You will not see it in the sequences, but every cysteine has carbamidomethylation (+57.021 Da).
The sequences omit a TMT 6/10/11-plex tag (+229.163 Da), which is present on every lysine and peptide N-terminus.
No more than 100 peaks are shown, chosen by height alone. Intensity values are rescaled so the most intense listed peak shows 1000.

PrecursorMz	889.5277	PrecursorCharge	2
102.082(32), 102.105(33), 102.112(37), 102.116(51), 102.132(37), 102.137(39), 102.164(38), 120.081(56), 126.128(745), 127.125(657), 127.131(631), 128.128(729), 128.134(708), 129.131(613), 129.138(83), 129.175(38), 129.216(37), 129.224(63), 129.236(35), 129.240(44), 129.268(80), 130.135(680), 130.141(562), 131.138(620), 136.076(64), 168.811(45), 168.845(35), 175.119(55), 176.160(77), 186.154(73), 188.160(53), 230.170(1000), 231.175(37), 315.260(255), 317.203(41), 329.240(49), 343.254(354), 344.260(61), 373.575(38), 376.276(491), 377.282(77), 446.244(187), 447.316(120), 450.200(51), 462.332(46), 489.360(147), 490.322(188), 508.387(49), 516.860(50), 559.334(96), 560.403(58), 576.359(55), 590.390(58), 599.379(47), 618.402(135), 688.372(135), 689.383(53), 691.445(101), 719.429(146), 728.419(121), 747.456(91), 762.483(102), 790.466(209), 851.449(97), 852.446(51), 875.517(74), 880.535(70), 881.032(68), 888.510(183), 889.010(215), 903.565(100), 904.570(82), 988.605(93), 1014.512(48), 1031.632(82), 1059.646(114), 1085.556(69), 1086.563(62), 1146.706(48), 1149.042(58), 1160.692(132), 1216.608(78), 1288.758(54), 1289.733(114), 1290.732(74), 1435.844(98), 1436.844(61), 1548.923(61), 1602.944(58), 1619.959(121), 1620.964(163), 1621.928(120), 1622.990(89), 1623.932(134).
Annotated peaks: 376.28 y1 +K; 489.36 y2 +I; 618.40 y3 +E; 343.25 b1 +L; 490.32 b2 +F; 719.43 b4 +QT; 790.47 b5 +A; 315.26 a1; 462.33 a2; 590.39 a3; 120.08 imm(F); 230.17 cleaved tag; 126.13 tag reporter; 127.13 tag reporter; 127.13 tag reporter; 128.13 tag reporter; 128.13 tag reporter; 129.13 tag reporter; 129.14 tag reporter; 130.14 tag reporter; 130.14 tag reporter; 131.14 tag reporter; 231.18 cleaved tag iso1; 344.26 b1 iso1; 377.28 y1 iso1
ID: LFQTALQEEIK
Match confidence: 99%
Mods: only the fixed ones
Molecular formula: C76[13C]8H138N16[15N]2O23
Calculated mass: 1777.0391 Da
Share of listed intensity explained: 64%
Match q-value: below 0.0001
Taxon: Rattus norvegicus
Observed mass: 1777.041 Da
Residues the ladder does not order: Q3-T4, L6-E8

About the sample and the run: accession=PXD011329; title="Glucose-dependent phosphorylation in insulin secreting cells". The sample is from Rattus norvegicus. The sample: strain: INS-1E; material: cell lysate; medium: Krebs-Ringer bicarbonate HEPES buffer; multiplexed conditions: high glucose 16.7 mM and low glucose 2.5 mM at 5, 30 and 60 min. enzyme=trypsin. Measurements were performed with LTQ Orbitrap Elite as the instrument.